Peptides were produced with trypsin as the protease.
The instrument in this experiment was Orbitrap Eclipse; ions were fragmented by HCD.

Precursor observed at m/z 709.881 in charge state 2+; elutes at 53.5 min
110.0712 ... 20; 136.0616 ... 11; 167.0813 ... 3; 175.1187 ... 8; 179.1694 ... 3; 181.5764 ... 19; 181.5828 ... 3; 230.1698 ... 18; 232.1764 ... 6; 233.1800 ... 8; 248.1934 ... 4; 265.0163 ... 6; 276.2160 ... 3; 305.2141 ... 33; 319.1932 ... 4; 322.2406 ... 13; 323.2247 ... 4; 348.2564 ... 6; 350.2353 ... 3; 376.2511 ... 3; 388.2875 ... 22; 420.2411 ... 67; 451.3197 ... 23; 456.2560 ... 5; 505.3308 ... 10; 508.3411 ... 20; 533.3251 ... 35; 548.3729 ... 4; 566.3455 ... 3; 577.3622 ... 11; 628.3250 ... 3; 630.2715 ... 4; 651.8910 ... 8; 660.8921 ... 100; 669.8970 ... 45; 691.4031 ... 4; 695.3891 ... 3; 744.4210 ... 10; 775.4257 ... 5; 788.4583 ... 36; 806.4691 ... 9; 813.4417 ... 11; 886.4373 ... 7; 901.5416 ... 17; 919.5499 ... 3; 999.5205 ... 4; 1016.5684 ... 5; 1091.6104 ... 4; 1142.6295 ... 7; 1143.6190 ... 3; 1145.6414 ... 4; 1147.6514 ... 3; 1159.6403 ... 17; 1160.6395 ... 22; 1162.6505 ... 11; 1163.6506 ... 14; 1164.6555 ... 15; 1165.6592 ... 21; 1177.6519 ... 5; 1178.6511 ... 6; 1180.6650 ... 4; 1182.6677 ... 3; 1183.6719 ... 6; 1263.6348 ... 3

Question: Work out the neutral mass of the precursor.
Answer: From (m/z − 1.00728) × 2 we get 1417.747 Da.

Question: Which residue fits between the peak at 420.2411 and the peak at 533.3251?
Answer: Delta = 113.0840; match: leucine or isoleucine (L/I) (residue mass 113.0841).

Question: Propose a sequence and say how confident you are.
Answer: [TMTpro]-DLPNS[Phospho]GK[TMTpro], confident

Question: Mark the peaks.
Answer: 305.2141 [tag ion] | 420.2411 [b1] | 451.3197 [y1] | 505.3308 [a2] | 508.3411 [y2] | 533.3251 [b2] | 577.3622 [y3-98] | 660.8921 [precursor-98^2] | 691.4031 [y4-98] | 744.4210 [b4] | 788.4583 [y5-98] | 813.4417 [b5-98] | 886.4373 [y5] | 901.5416 [y6-98] | 999.5205 [y6]